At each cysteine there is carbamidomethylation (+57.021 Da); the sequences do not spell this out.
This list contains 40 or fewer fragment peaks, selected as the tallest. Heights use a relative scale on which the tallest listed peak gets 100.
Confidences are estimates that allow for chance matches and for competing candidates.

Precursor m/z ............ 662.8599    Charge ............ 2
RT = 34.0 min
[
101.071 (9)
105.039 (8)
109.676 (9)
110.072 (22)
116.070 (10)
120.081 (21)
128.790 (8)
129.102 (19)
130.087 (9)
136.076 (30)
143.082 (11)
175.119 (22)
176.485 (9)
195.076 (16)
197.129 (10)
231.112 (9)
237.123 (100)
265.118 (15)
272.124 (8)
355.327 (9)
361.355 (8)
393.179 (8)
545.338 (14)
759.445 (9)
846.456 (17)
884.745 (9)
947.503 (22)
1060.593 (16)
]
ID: TYLTSVDEKLR
Match confidence: 99%
Mods: none; Molecular formula: C58H97N15O20; Mass error: +1.4 ppm; Share of listed intensity explained: 54%; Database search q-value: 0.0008; Source protein: Apolipoprotein C-II (Apoc2, G3V8D4); Residues: 59-69; Residues whose order the peaks leave open: T1-Y2, V6-D7, E8-L10
Annotated peaks: 175.119 y1; 545.338 y4; 759.445 y6; 846.456 y7; 947.503 y8; 1060.593 y9; 265.118 b2; 237.123 a2; 136.076 immonium Y

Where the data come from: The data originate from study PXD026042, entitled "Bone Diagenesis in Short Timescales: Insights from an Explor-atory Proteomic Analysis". The biological source of the sample is Rattus rattus. Exploratory bottom-up proteomics of rat limb bones to see how post-mortem conditions affect bone protein decay over short forensic timescales. Whole carcasses and excised fleshed limbs were exposed on a plastic surface, and defleshed bones were buried in soil. Samples were retrieved at intervals over 28 weeks, with 0-week controls. Bone decalcified in 10% formic acid; the insoluble pellet was extracted with guanidine hydrochloride, buffer-exchanged, reduced, alkylated, trypsin-digested and C18-desalted; nanoLC-MS/MS on a Q Exactive Plus with a top-10 DDA method. Sample conditions: material: limb bone; extract: acid-insoluble guanidine hydrochloride extract. The protein sample was treated with trypsin for digestion.